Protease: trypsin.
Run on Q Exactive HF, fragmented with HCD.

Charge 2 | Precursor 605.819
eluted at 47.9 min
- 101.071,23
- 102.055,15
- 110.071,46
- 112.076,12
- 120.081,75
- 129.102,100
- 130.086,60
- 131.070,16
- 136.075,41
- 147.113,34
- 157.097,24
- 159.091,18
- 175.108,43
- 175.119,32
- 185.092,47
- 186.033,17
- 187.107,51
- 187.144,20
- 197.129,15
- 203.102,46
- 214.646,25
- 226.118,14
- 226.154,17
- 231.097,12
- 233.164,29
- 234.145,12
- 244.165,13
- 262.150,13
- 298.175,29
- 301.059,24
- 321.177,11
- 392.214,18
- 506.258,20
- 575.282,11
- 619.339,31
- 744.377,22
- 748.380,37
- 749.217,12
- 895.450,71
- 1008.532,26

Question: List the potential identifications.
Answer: TTIFEINASSK, firm

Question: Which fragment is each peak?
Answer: immonium E 102.055, immonium F 120.081, y1-18 129.102, y1-17 130.086, y1 147.113, a2 175.108, b2-18 185.092, b2 203.102, y2 234.145, b3-18 298.175, y3 321.177, y4 392.214, y5 506.258, y6 619.339, y7 748.380, y8 895.450, y9 1008.532